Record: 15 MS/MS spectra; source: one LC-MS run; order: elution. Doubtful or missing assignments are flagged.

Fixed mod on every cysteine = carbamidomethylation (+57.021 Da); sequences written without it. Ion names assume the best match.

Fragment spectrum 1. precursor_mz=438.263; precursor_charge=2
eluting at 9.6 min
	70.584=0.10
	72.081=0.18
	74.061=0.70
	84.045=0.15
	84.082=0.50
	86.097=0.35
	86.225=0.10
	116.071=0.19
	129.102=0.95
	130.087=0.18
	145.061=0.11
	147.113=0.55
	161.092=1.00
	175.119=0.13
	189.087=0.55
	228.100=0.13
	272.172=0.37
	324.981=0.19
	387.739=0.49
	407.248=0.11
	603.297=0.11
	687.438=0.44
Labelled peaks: -
Top hit: none found

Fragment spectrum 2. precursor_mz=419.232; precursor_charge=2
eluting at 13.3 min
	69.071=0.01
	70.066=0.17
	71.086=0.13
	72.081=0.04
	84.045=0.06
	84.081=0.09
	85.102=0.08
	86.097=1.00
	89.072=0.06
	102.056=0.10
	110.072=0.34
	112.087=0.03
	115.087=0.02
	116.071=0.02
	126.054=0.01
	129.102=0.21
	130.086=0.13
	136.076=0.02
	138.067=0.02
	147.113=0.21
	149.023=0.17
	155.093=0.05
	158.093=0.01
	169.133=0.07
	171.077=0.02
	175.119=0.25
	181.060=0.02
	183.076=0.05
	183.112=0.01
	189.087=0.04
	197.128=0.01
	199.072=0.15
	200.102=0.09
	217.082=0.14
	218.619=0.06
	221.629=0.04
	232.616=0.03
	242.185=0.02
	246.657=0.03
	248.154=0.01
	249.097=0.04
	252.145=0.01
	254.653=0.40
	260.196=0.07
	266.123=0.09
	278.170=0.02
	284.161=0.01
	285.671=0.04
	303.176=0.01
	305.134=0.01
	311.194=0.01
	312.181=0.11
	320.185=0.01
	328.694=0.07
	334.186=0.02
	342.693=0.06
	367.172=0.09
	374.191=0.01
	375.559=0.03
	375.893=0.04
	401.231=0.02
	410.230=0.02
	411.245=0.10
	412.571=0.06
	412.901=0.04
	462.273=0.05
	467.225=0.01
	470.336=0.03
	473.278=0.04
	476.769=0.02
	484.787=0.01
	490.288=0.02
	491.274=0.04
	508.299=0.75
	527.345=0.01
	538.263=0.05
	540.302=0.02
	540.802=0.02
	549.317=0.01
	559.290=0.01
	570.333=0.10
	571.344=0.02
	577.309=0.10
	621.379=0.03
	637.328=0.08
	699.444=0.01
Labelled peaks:
y1 +R 175.119
y2 +H 312.181
y3 +V 411.245
y4 +P 508.299
y4^2+ 254.653
y5 +I 621.379
y5^2+ 311.194
b2 +ES 217.082
y1-NH3 158.093
y4-H2O 490.288
y4-NH3 491.274
b2-H2O 199.072
a1 102.056
a2 189.087
prec-H2O^2+ 410.230
int(PV-CO) 169.133
int(PV) 197.128
int(PVH) 334.186
imm P 70.066
imm V 72.081
imm E-H2O 84.045
imm L/I 86.097
imm H 110.072
imm R-NH3 112.087
Top hit: ESIPVHR [0.70]; another sequence or form [0.30]

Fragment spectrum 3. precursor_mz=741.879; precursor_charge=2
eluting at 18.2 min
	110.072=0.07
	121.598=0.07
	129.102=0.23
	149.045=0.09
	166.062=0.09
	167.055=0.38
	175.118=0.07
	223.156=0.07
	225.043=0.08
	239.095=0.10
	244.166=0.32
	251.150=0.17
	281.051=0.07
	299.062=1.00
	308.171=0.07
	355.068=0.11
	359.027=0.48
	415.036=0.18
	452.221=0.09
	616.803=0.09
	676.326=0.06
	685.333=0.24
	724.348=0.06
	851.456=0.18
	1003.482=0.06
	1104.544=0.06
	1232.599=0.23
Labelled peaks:
y1 +R 175.118
y3 +YN 452.221
y9 1104.544
y11 +GA 1232.599
y11^2+ 616.803
y12^2+ +H 685.333
b2 +IH 251.150
b3 +G 308.171
y12-H2O^2+ 676.326
a2 223.156
imm H 110.072
Top hit: IHGATHSLVDYNR [0.95]
PTMs: none | Monoisotopic mass: 1481.7375 Da | Share of listed intensity explained: 26% | Cleavages seen: 6 of 12

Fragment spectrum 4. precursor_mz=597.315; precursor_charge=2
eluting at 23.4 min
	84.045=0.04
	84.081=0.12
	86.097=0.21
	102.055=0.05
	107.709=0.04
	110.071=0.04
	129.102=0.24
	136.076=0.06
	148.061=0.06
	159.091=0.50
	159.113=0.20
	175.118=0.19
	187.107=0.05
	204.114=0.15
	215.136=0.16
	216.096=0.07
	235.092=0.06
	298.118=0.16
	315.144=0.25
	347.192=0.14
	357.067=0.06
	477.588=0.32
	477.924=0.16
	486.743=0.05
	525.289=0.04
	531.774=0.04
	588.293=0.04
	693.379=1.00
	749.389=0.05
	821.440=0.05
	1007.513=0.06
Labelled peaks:
y1 +R 175.118
y5 525.289
y7 +PA 693.379
y7^2+ 347.192
y8 +Q 821.440
y9 +W 1007.513
b2 +SV 187.107
a2 159.113
int(WQ) 315.144
imm Q-NH3 84.045
imm H 110.071
imm W 159.091
Top hit: SVWQPAGVHGR [0.70]; another sequence or form [0.30]

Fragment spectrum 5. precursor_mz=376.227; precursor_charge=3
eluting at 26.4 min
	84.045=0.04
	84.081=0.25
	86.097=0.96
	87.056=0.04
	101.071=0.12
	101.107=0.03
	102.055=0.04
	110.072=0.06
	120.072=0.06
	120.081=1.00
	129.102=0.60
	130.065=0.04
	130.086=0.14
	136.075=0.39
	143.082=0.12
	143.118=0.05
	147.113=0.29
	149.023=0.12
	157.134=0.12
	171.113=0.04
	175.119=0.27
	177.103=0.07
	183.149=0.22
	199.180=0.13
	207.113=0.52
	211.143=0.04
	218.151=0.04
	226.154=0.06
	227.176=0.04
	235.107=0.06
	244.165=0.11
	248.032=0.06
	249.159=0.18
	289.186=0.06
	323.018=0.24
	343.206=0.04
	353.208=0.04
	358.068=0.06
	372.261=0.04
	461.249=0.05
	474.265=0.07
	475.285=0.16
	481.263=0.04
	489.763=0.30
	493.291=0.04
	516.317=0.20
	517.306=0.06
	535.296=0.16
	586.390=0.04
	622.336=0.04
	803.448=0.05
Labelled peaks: -
Top hit: unassigned

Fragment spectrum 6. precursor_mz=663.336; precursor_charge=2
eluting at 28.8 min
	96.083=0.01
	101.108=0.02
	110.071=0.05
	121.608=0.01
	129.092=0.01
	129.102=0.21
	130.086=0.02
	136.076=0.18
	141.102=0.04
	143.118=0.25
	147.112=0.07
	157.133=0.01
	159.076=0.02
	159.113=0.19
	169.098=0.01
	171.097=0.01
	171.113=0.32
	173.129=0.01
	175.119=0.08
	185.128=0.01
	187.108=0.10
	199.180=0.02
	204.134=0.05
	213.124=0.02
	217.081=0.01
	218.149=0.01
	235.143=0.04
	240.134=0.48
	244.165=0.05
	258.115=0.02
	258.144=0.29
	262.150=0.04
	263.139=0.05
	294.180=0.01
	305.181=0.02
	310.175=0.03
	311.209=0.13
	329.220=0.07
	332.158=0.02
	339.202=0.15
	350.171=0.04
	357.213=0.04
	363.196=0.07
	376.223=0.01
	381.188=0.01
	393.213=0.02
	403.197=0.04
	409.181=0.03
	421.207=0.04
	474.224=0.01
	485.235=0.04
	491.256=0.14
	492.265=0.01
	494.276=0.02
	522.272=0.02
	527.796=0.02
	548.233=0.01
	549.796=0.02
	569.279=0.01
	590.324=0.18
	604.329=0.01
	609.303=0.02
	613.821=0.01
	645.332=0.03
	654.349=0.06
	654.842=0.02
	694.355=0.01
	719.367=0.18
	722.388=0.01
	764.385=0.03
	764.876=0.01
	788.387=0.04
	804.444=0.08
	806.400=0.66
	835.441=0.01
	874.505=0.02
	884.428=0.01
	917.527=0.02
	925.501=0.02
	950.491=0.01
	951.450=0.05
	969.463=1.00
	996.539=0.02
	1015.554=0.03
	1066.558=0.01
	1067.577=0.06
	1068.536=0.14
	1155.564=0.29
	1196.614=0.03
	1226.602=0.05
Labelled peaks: -
Top hit: unassigned

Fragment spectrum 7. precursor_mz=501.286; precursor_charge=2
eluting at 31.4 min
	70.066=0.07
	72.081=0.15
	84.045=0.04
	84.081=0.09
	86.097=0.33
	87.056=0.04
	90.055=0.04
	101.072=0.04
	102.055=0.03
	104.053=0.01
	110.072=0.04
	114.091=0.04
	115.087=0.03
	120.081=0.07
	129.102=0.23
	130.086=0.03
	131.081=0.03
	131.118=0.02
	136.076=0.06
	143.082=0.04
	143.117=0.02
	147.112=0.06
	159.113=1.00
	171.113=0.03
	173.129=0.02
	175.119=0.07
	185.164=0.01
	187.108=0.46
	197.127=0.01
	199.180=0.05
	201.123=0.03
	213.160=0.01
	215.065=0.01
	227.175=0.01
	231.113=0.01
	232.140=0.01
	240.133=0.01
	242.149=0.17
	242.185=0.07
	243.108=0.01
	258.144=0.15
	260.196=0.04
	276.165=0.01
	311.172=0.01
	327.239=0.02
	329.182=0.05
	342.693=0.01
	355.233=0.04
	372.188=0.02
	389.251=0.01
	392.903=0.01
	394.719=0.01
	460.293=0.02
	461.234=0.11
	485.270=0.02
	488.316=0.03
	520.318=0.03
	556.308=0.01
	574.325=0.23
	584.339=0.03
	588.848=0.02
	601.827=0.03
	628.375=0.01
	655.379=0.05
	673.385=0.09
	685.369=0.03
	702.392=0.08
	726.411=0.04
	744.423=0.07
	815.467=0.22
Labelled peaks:
y1 +A 90.055
y5 461.234
y6 +L 574.325
y7 +V 673.385
y8 +A 744.423
y9 +A 815.467
b2 +SV 187.108
b3 +A 258.144
b4 +A 329.182
y2-H2O 143.082
y6-H2O 556.308
y7-H2O 655.379
y8-H2O 726.411
b3-H2O 240.133
b4-H2O 311.172
a2 159.113
int(VA-CO) 143.117
int(VA) 171.113
int(VL-CO) 185.164
int(VL) 213.160
int(VAA) 242.149
int(LK) 242.185
int(AAVL) 355.233
int(KGDA) 372.188
imm V 72.081
imm K-NH3 84.081
imm L/I 86.097
Top hit: SVAAVLKGDAA [0.85]; another sequence or form [0.15]
PTMs: none | Monoisotopic mass: 1000.5553 Da | Share of listed intensity explained: 70% | Cleavages seen: 6 of 10

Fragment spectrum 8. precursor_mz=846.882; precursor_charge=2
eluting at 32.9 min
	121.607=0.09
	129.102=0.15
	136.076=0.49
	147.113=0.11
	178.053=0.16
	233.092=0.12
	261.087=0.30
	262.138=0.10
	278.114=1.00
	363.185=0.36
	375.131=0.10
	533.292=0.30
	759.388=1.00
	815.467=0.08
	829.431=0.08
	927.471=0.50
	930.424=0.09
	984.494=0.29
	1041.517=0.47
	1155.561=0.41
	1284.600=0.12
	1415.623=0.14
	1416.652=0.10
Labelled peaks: -
Top hit: no reliable match

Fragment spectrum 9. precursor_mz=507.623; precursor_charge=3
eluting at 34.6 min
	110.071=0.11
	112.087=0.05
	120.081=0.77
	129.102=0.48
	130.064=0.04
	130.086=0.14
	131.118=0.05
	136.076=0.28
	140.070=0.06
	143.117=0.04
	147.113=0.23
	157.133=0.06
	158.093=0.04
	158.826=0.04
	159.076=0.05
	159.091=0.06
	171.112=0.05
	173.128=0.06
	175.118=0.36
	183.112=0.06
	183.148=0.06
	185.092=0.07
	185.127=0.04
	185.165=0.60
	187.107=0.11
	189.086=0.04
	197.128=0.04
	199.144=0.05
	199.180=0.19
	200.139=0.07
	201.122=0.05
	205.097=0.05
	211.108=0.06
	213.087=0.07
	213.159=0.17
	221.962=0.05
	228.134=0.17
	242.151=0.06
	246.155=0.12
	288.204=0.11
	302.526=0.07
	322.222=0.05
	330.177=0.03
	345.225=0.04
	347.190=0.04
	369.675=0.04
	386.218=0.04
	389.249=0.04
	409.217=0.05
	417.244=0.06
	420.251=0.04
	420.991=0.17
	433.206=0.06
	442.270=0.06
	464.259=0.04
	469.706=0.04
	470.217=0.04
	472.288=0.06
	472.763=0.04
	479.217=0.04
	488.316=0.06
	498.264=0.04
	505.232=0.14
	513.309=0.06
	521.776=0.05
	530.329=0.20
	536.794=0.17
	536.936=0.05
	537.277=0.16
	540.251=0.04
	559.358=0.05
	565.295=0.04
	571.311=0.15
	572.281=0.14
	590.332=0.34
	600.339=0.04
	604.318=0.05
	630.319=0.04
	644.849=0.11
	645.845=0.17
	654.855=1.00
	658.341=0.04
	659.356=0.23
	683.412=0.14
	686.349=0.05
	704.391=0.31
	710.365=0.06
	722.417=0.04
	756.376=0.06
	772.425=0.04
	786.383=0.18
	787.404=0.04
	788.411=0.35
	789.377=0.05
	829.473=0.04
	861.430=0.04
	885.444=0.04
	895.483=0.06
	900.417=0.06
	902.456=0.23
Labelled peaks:
y1 +R 175.118
y4 +GLP 442.270
y5 +A 513.309
y7 +GL 683.412
y9 +PD 895.483
y11^2+ +QR 590.332
y12^2+ +E 654.855
y13^2+ +V 704.391
b2 +LV 213.159
y1-NH3 158.093
y12-H2O^2+ 645.845
a2 185.165
int(GLA) 242.151
imm R-NH3 112.087
Top hit: LVEQRPDGLAGLPR [0.90]
PTMs: none | Monoisotopic mass: 1519.8471 Da | Share of listed intensity explained: 30% | Cleavages seen: 8 of 13

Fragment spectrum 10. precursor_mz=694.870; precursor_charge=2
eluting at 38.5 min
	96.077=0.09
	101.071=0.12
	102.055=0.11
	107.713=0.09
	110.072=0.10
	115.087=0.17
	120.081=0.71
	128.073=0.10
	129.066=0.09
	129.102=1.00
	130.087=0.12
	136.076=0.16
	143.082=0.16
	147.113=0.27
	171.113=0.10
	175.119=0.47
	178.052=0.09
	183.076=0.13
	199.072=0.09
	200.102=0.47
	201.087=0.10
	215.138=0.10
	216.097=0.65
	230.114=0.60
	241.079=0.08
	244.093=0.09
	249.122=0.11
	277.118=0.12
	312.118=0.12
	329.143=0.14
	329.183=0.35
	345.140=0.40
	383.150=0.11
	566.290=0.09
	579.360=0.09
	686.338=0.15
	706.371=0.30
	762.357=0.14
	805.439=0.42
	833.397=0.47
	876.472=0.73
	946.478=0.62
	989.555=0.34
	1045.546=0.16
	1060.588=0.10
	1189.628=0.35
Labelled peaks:
y1 +R 175.119
y6 706.371
y7 +V 805.439
y8 +A 876.472
y9 +L 989.555
y10 +A 1060.588
y11 +E 1189.628
b2 +AQ 200.102
b3 +E 329.143
b2-NH3 183.076
b3-NH3 312.118
b4-NH3 383.150
b6-H2O 566.290
imm Q 101.071
imm E 102.055
Top hit: AQEALAVTDTTLR [0.95]
PTMs: none | Monoisotopic mass: 1387.7307 Da | Share of listed intensity explained: 35% | Cleavages seen: 7 of 12

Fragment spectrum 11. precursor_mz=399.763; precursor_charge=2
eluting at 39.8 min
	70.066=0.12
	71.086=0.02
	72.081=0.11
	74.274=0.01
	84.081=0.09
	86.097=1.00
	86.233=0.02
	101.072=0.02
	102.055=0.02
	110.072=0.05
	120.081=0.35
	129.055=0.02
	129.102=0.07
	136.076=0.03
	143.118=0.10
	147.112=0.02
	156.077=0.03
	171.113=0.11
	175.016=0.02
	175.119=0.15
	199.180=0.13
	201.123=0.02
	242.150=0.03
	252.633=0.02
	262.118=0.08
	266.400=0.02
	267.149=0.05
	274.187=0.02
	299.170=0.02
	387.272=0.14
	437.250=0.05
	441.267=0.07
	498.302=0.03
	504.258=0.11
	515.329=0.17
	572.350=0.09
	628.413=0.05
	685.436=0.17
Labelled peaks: -
Top hit: no peptide assigned

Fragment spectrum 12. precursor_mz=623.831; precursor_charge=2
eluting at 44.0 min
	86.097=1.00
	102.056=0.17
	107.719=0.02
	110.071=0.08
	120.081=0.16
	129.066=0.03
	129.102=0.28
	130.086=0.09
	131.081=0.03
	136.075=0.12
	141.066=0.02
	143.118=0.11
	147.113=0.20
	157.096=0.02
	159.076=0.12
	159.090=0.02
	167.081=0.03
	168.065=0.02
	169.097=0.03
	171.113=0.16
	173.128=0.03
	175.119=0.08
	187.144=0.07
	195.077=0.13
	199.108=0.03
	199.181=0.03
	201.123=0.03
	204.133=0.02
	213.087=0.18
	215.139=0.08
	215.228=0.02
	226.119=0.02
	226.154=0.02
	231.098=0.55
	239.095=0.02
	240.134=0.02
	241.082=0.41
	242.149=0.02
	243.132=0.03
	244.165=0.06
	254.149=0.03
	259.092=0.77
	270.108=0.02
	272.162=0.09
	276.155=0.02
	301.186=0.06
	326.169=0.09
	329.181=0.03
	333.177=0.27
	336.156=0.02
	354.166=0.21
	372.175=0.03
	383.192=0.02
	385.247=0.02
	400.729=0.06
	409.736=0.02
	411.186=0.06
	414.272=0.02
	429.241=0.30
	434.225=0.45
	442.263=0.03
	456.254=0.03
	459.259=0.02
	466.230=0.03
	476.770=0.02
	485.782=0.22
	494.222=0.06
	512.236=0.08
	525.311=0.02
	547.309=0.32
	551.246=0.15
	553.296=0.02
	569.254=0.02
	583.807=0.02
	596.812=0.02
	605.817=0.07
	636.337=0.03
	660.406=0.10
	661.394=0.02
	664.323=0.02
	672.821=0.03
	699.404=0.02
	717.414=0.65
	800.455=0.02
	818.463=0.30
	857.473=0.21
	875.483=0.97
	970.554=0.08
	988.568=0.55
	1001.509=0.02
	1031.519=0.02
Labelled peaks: -
Top hit: no peptide assigned

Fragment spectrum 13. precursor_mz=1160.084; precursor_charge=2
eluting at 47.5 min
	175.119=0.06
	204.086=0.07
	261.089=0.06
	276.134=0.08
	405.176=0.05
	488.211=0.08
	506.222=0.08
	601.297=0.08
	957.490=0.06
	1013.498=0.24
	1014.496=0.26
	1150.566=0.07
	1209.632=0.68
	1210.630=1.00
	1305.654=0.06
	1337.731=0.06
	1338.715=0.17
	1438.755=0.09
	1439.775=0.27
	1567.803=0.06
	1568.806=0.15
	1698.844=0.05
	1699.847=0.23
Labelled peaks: -
Top hit: no peptide assigned

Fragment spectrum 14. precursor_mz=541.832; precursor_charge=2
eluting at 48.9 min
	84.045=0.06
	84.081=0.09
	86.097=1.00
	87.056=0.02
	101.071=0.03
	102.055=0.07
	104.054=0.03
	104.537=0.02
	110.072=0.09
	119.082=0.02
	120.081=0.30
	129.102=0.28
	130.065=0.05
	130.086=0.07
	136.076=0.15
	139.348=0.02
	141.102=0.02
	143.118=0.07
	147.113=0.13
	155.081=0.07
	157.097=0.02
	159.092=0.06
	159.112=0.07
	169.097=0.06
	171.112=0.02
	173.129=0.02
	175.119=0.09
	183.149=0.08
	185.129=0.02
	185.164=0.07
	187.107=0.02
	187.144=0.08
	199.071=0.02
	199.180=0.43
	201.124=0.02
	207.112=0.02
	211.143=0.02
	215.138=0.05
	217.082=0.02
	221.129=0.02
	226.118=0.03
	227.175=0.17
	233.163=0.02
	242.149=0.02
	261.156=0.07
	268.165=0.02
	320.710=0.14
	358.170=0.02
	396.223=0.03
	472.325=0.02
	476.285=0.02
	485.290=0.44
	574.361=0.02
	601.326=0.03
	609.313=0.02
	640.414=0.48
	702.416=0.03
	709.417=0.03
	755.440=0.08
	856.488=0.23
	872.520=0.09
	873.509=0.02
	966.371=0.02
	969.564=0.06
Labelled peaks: -
Top hit: unassigned

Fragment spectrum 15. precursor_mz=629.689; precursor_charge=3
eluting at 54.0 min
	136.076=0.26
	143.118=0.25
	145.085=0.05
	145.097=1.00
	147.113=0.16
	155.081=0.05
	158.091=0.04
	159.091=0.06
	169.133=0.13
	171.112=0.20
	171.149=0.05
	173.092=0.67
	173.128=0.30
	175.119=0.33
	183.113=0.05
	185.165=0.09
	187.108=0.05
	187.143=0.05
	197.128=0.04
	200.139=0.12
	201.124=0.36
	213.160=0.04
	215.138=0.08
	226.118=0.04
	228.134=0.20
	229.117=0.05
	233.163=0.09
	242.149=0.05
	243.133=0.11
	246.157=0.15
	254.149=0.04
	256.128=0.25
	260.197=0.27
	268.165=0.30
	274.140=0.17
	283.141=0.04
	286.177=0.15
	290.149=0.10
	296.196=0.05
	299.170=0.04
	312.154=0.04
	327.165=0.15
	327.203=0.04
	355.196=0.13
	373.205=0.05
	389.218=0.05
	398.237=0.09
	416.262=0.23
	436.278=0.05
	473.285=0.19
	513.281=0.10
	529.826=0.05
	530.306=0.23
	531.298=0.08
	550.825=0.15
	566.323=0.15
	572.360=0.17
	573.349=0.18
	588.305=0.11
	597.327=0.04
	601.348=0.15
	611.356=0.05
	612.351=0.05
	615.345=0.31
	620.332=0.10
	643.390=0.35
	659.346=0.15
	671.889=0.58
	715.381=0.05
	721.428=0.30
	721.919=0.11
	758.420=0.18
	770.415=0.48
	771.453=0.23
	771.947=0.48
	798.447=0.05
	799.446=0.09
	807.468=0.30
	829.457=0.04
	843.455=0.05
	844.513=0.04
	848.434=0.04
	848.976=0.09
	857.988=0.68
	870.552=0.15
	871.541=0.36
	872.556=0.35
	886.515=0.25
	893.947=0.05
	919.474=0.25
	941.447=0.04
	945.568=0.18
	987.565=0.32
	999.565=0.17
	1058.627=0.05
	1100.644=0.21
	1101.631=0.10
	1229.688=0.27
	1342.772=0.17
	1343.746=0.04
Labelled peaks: -
Top hit: not identified

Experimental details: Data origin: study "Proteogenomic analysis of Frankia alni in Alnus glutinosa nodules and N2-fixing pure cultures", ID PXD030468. The sample was sourced from Frankia alni. Recorded for this sample: strain: ACN14a. The proteins had been digested by trypsin. The instrument in this experiment was Q Exactive HF.